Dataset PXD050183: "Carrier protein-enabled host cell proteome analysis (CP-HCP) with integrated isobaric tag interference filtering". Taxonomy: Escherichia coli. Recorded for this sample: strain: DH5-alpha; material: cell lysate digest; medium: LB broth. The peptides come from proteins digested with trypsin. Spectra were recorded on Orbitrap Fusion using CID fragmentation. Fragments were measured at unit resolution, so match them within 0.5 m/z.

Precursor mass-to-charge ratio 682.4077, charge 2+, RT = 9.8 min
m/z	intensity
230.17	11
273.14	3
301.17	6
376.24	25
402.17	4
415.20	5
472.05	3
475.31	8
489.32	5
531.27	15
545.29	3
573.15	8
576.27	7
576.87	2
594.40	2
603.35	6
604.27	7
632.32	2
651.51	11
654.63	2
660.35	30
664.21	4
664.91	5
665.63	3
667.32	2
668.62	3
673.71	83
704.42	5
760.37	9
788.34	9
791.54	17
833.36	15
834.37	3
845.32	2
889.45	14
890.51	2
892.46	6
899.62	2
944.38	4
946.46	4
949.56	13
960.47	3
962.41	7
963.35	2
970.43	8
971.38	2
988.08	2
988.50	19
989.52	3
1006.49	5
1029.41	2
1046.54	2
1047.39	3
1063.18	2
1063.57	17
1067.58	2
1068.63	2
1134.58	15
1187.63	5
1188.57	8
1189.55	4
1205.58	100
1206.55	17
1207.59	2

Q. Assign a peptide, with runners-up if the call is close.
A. (tmt)-ANGTSQTVK(tmt)
Estimated confidence: almost certain, 99%

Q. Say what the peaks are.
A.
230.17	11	?
273.14	3	a(1)+
301.17	6	b(1)+
376.24	25	y(1)+
402.17	4	?
415.20	5	b(2)+
472.05	3	?
475.31	8	y(2)+
489.32	5	?
531.27	15	?
545.29	3	a(4)+
573.15	8	b(4)+
576.27	7	y(3)+
576.87	2	?
594.40	2	?
603.35	6	?
604.27	7	?
632.32	2	a(5)+
651.51	11	?
654.63	2	?
660.35	30	b(5)+
664.21	4	?
664.91	5	?
665.63	3	?
667.32	2	?
668.62	3	?
673.71	83	parent-H2O++
704.42	5	y(4)+
760.37	9	a(6)+
788.34	9	b(6)+
791.54	17	y(5)+
833.36	15	?
834.37	3	?
845.32	2	?
889.45	14	b(7)+
890.51	2	b(7)+ 13C
892.46	6	y(6)+
899.62	2	?
944.38	4	?
946.46	4	?
949.56	13	y(7)+
960.47	3	a(8)+
962.41	7	?
963.35	2	?
970.43	8	b(8)-H2O+
971.38	2	?
988.08	2	?
988.50	19	b(8)+
989.52	3	b(8)+ 13C
1006.49	5	?
1029.41	2	?
1046.54	2	y(8)-NH3+
1047.39	3	?
1063.18	2	?
1063.57	17	y(8)+
1067.58	2	?
1068.63	2	?
1134.58	15	?
1187.63	5	?
1188.57	8	?
1189.55	4	?
1205.58	100	?
1206.55	17	?
1207.59	2	?

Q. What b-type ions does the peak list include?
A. b1, b2, b4, b5, b6, b7 and b8.

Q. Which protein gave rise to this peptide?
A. UPF0339 protein YegP (yegP, Q8X7I0), residues 99 to 107.

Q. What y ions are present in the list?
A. y1, y2, y3, y4, y5, y6, y7 and y8.

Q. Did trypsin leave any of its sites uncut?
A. No, none.